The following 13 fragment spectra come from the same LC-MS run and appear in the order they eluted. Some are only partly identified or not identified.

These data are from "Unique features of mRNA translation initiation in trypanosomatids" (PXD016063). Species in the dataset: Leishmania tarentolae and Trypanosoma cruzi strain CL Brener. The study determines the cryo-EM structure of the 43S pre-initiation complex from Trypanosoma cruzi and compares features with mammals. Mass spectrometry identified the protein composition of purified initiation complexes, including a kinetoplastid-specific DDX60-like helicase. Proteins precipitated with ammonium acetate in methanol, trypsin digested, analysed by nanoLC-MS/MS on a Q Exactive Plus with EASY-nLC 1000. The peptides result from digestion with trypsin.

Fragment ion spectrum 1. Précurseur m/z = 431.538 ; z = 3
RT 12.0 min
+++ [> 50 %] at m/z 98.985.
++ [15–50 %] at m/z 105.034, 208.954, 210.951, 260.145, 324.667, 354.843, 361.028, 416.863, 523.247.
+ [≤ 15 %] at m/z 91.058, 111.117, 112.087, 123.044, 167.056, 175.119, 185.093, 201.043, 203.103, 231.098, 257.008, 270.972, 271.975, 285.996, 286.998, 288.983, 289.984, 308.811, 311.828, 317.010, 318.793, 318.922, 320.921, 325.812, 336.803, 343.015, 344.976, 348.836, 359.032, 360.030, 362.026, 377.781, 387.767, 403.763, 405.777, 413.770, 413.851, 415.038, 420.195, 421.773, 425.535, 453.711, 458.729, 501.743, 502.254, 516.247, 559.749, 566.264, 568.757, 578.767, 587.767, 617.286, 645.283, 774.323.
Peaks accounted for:
112.087 immonium R-17
175.119 y1
203.103 a2
231.098 b2
260.145 y4^2
311.828 y7^3
324.667 y5^2
354.843 y8^3
425.535 precursor-18^3
458.729 y7-17^2
502.254 y4-17
516.247 b4
523.247 y8-17^2
559.749 b9^2
587.767 y9-17^2
617.286 a5
645.283 b5
774.323 b6
Peptide: TEEREEGMRR, confident, 98%
Elemental formula: C49H85N19O20S
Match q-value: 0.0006

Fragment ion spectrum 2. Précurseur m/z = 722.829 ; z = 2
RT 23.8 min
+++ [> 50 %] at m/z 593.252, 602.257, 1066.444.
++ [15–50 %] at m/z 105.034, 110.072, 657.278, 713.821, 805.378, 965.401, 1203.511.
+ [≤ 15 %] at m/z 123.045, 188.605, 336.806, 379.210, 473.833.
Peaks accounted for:
110.072 immonium H
379.210 b3
593.252 y10-18^2
602.257 y10^2
657.278 y11-18^2
713.821 precursor-18^2
805.378 y7
965.401 y8
1066.444 y9
1203.511 y10
Peptide: LQHTC(+57.02)EETAEAR, fairly confident, 90%
Elemental formula: C57H93N19O23S
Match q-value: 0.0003

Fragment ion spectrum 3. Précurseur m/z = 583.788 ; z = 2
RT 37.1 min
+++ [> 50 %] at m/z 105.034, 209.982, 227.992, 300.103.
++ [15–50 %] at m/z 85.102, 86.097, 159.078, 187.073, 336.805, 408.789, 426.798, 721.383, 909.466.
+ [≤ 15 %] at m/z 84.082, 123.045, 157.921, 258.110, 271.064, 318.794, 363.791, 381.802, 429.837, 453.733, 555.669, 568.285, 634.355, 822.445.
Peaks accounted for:
86.097 immonium L/I
159.078 a2
187.073 b2
258.110 b3
634.355 y6
721.383 y7
822.445 y8
909.466 y9
Peptide: DAASTSSASTLR, fairly confident, 90%
Elemental formula: C45H79N15O21
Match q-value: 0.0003

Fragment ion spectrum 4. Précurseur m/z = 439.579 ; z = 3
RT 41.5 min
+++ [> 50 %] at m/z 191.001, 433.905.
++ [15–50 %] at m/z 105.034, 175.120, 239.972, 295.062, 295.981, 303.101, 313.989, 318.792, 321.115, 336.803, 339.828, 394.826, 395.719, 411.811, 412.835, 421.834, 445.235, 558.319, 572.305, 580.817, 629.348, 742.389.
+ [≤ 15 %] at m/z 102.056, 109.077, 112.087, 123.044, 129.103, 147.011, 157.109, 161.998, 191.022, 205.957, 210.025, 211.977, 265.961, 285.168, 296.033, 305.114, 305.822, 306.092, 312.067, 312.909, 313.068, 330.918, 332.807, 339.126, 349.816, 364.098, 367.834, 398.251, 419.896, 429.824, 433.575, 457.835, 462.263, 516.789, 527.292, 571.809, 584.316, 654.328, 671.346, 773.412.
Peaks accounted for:
102.056 immonium E
112.087 immonium R-17
157.109 y1-18
175.120 y1
285.168 b2
395.719 y7^2
398.251 b3
433.575 precursor-18^3
433.905 precursor-17^3
445.235 y3-17
462.263 y3
516.789 y9^2
527.292 b4
558.319 y4-17
571.809 b10^2
572.305 y10-17^2
580.817 y10^2
584.316 b5
629.348 y5-17
654.328 b6-17
671.346 b6
742.389 b7
773.412 y7-17
Peptide: RQLEGSAIMRR, confident, 99%
Elemental formula: C53H97N21O16S
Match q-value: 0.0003

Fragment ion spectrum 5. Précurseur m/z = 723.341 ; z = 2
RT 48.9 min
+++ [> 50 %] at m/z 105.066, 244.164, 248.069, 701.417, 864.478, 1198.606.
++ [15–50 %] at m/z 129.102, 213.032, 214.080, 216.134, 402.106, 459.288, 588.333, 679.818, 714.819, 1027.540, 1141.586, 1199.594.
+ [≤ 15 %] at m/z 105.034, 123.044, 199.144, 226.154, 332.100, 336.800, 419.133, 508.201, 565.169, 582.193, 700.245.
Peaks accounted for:
129.102 y1-18
216.134 SK internal
226.154 y2-18
244.164 y2
248.069 b2
332.100 C(+57.02)GN internal
402.106 b4-17
419.133 b4
459.288 y4
565.169 b5-17
582.193 b5
588.333 y5
679.818 y11^2
701.417 y6
714.819 precursor-17^2
864.478 y7
1027.540 y8
1141.586 y9
1198.606 y10
Peptide: SC(+57.02)GNYYLESKPK, confident, 99%
Elemental formula: C63H96N16O21S
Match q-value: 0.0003

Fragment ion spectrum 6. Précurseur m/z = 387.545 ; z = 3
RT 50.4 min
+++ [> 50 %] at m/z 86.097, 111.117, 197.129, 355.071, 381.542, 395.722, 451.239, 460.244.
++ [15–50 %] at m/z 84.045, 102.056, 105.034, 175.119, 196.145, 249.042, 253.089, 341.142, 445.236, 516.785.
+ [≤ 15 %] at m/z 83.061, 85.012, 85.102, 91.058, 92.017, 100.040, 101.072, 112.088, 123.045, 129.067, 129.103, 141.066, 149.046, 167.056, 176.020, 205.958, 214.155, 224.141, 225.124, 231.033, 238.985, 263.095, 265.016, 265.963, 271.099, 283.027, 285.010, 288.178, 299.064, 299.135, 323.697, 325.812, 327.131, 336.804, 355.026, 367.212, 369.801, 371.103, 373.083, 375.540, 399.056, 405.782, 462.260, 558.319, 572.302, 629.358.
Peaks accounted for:
84.045 immonium E-18
86.097 immonium L/I
101.072 a1
102.056 immonium E
112.088 immonium R-17
175.119 y1
214.155 a2
224.141 b2-18
225.124 b2-17
288.178 y4^2
323.697 y5^2
367.212 y6^2
381.542 precursor-18^3
395.722 y7^2
445.236 y3-17
451.239 y8-18^2
460.244 y8^2
462.260 y3
516.785 y9^2
558.319 y4-17
629.358 y5-17
Peptide: QLEGSAIMRR, confident, 99%
Elemental formula: C47H85N17O15S
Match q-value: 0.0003

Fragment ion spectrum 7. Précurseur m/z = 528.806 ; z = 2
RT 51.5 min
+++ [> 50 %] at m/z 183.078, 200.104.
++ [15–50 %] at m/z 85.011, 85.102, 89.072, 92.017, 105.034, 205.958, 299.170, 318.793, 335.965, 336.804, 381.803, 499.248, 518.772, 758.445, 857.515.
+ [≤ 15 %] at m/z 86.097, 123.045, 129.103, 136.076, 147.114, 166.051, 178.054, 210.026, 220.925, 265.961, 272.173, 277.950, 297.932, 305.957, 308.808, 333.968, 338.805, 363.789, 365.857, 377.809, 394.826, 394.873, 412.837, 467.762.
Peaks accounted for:
86.097 immonium L/I
129.103 y1-18
147.114 y1
183.078 b2-17
200.104 b2
299.170 b3
758.445 y7
857.515 y8
Peptide: AQVAQEAVLK, fairly confident, 90%
Elemental formula: C46H81N13O15
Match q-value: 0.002

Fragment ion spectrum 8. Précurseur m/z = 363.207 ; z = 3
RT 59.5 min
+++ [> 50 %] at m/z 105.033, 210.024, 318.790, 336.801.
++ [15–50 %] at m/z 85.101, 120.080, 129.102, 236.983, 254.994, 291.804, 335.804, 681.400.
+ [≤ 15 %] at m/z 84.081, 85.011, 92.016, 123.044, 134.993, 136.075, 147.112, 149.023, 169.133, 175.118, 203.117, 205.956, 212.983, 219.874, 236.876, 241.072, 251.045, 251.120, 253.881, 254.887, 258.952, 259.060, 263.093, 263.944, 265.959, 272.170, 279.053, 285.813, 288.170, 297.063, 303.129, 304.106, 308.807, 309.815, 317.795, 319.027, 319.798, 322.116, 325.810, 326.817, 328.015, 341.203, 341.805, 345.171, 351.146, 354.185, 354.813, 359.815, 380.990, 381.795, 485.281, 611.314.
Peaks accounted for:
84.081 immonium K-17
120.080 immonium F
175.118 y1
251.120 a2
272.170 y2
341.203 y6^2
485.281 y4
681.400 y6
Peptide: FMKPVNVPR, fairly confident, 90%
Elemental formula: C50H82N14O11S
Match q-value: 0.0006

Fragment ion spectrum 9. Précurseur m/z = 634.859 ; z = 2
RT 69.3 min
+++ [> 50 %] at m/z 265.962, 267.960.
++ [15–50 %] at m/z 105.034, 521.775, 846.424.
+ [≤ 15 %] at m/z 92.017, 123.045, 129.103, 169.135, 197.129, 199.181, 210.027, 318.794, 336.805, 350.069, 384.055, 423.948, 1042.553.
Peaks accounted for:
199.181 a2
521.775 y9^2
846.424 y7
1042.553 y9
Peptide: LIPVNTGYHVR, tentative, 60%

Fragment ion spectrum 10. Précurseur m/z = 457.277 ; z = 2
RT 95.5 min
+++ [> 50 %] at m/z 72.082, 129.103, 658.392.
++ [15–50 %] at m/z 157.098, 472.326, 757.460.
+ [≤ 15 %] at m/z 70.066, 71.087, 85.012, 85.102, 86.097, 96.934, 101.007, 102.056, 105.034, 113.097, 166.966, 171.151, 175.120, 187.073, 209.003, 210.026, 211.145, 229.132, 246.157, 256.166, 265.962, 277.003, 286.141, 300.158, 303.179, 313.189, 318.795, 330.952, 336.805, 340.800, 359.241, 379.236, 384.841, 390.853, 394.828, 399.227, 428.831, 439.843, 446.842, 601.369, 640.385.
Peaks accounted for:
72.082 immonium V
86.097 immonium L/I
102.056 immonium E
129.103 a2
157.098 b2
175.120 y1
187.073 GE internal
229.132 y2-17
246.157 y2
256.166 b3
286.141 VGE internal
300.158 GEL internal
313.189 b4
359.241 y3
379.236 y7^2
399.227 VGEL internal
472.326 y4
601.369 y5
640.385 y6-18
658.392 y6
757.460 y7
Peptide: GVVGELLAR, confident, 99%
Elemental formula: C40H72N12O12
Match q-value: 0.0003

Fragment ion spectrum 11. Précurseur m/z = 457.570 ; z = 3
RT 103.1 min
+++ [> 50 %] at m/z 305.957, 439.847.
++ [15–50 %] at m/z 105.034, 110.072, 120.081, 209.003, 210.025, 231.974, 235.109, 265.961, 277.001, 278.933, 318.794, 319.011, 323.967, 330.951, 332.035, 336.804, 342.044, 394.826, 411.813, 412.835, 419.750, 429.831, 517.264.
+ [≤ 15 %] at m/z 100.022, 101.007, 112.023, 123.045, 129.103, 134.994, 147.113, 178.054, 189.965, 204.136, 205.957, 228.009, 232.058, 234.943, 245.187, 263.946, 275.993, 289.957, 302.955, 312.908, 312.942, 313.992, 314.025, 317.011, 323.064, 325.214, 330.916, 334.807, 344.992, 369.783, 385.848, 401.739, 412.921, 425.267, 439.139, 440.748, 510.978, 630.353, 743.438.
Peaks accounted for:
110.072 immonium H
120.081 immonium F
129.103 y1-18
147.113 y1
204.136 y2
235.109 a2
440.748 y8^2
517.264 y5
630.353 y6
743.438 y7
Peptide: DFEVHLLPSEGK, fairly confident, 90%
Elemental formula: C62H95N15O20
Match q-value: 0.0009

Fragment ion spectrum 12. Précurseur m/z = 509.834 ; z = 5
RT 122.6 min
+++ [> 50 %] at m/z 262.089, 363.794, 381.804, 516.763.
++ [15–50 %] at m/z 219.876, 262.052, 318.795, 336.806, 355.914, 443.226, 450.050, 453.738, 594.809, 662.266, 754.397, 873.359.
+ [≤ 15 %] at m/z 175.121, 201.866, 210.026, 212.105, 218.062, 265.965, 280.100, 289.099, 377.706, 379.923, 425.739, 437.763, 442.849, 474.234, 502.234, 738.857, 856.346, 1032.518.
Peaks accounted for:
175.121 y1
289.099 C(+57.02)GA internal
377.706 y6^2
443.226 y7^2
474.234 a4
502.234 b4
516.763 y8^2
594.809 y10^2
662.266 b5
738.857 y13^2
873.359 b7
1032.518 y8
Peptide: TRDEC(+57.02)PNPVC(+57.02)GAGVFMAQHKDR, fairly confident, 90%
Elemental formula: C104H165N35O34S3
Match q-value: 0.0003

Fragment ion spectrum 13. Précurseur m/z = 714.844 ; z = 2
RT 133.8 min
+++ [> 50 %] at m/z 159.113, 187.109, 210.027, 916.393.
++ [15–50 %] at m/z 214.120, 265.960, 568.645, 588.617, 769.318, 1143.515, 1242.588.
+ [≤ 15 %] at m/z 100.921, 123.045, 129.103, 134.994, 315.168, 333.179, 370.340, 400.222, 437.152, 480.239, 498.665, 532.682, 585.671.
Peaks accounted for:
129.103 y1-18
159.113 a2
187.109 b2
214.120 VN internal
315.168 y3-18
333.179 y3
400.222 b4
437.152 FC(+57.02)E internal
480.239 y4
769.318 y6
916.393 y7
1143.515 y9
1242.588 y10
Peptide: SVVNIFC(+57.02)EFEGK, confident, 99%
Elemental formula: C64H97N15O20S
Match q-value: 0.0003